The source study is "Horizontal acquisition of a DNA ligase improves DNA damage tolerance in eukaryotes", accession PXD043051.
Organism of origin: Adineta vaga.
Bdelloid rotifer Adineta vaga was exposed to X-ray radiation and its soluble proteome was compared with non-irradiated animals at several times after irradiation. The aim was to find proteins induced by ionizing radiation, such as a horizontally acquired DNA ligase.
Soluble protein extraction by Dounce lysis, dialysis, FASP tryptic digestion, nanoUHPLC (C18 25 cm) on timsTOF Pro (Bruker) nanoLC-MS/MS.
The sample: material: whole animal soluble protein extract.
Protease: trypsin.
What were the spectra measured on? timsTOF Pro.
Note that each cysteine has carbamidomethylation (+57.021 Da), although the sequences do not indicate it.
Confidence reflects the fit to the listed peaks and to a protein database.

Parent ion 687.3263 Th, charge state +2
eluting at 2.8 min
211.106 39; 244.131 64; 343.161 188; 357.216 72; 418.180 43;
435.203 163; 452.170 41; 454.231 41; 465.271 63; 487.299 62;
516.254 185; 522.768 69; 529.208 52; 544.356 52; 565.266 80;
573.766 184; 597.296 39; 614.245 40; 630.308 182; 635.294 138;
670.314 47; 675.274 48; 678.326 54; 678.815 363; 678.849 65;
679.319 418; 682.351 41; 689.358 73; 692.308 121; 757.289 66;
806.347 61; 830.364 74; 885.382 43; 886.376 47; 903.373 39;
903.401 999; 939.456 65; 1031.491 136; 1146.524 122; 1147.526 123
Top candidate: NLDKPNQECQK (99%)
Modifications: only the fixed ones
Elemental formula: C55H92N18O21S
Monoisotopic mass: 1372.6405 Da
Share of listed intensity explained: 78%
Precursor neutral mass: 1372.638 Da
What each peak is:
b(2)-NH3 211.106
DK internal 244.131
b(3) 343.161
LDK internal 357.216
y(3)-NH3 418.180
y(3) 435.203
b(4)-NH3 454.231
y(8)++ 516.254
y(9)++ 573.766
y(10)++ 630.308
y(5)-NH3 675.274
precursor-H2O++ 678.326
precursor-NH3++ 678.815
precursor-NH3++ 13C 679.319
b(6) 682.351
y(5) 692.308
y(6) 806.347
y(7)-NH3 886.376
y(7) 903.401
b(8) 939.456
y(8) 1031.491
y(9) 1146.524
y(9) 13C 1147.526